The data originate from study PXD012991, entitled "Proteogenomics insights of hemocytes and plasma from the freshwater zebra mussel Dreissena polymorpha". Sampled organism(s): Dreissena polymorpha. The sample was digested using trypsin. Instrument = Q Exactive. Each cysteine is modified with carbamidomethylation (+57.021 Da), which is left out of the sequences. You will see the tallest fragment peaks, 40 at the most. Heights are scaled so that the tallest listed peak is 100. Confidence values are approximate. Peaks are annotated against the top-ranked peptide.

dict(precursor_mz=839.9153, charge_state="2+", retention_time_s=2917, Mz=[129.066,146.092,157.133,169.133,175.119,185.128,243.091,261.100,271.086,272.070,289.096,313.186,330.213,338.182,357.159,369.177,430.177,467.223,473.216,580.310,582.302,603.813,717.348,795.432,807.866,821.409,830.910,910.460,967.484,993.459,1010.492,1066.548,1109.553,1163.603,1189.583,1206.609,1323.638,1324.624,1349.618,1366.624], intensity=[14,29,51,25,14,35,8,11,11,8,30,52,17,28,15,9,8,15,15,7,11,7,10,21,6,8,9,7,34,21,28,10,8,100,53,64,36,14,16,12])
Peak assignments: no ion series assigned
Possible identities: unidentified
Observed mass: 1677.816 Da